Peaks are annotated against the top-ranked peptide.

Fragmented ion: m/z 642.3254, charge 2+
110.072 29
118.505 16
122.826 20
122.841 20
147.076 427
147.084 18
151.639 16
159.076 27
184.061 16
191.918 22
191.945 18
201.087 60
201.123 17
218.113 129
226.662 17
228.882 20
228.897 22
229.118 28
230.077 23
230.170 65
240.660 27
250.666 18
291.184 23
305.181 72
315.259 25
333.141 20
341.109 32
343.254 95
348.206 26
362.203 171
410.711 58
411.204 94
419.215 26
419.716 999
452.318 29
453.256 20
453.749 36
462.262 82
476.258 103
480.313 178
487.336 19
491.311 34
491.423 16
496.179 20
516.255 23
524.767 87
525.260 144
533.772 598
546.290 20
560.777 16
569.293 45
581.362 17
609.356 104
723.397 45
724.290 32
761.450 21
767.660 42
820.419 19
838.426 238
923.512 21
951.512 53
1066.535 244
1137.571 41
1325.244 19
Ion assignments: 147.08 y1 +Q, 218.11 y2 +A, 333.14 y3 +D, 343.25 b1 +(tmt)-L, 480.31 b2 +H, 609.36 b3 +E, 723.40 b4 +N, 362.20 b4(2+), 838.43 b5 +D, 419.72 b5(2+), 951.51 b6 +L, 476.26 b6(2+), 1066.54 b7 +D, 533.77 b7(2+), 1137.57 b8 +A, 569.29 b8(2+), 201.09 y2-NH3, 820.42 b5-H2O, 410.71 b5-H2O(2+), 411.20 b5-NH3(2+), 524.77 b7-H2O(2+), 525.26 b7-NH3(2+), 560.78 b8-NH3(2+), 315.26 a1, 452.32 a2, 581.36 a3, 923.51 a6, 201.12 int(DL-CO), 229.12 int(DL), 230.08 int(ND), 496.18 int(HEND), 110.07 H immonium, 230.17 intact tag
Sequence: (tmt)-LHENDLDAQ (secure, 99%)
PTMs: a TMT 6/10/11-plex tag on the N-terminus; Chemical formula: C51[13C]4H87N14[15N]O20; Intensity explained: 84%; Bonds covered: 8 of 8; Organism: Lacticaseibacillus rhamnosus; Neutral mass: 1282.636 Da; Order not shown by the fragments: none

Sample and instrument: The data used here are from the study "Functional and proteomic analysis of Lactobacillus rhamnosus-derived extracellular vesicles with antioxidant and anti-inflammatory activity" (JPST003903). The analysed material came from Lacticaseibacillus rhamnosus. The study compares the proteomes of naturally secreted extracellular vesicles (EVs) and artificially generated cell-derived vesicles (CDVs) from a water kefir isolate of Lactobacillus rhamnosus. The vesicle types were also compared in antioxidant and anti-inflammatory cell assays. Six samples were TMT 6-plex labelled and pooled into one LC-MS/MS run. The sample: strain: BS-Pro-8 (KCTC 15876BP); material: bacterial vesicles (extracellular vesicles and cell-derived vesicles, pooled); method: TMT 6-plex, nano-LC C18, Orbitrap Exploris 480; tmt channels: extracellular vesicles and cell-derived vesicles. Proteolytic enzyme: trypsin. For these spectra the fragmentation method was HCD.